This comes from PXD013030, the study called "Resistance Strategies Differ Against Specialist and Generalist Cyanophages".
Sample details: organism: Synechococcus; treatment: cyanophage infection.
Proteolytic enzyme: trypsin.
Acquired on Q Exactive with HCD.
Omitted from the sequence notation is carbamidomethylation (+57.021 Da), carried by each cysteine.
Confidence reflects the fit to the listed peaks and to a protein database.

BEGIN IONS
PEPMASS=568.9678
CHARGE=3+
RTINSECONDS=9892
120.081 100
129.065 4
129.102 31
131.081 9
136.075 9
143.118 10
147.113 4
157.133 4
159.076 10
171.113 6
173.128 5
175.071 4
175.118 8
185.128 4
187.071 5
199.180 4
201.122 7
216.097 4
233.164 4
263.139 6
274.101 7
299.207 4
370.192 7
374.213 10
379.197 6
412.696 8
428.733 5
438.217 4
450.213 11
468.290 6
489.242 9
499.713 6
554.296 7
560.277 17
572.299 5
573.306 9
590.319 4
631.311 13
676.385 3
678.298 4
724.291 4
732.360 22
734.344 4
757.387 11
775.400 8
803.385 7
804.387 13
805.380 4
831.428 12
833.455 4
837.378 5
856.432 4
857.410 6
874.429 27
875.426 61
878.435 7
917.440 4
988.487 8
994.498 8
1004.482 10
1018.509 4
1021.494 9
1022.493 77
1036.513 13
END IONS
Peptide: MKS[Formyl]VVTTVVTAADAAGR
How sure: very weak, 35%
Alternative assignments: [Formyl]-MKSVVTTVVTAADAAGR - very weak, 35%; MK[Formyl]SVVTTVVTAADAAGR - very weak, 10%; something unlisted - very weak, 20%
Observed mass: 1703.882 Da
Fragment ions under the best match: 175.12 = y1 | 374.21 = y4 | 489.24 = y5 | 560.28 = y6 | 631.31 = y7 | 732.36 = y8 | 831.43 = y9 | 573.31 = b5 | 775.40 = b7 | 757.39 = b7-H2O | 379.20 = b7-H2O²⁺ | 428.73 = b8-H2O²⁺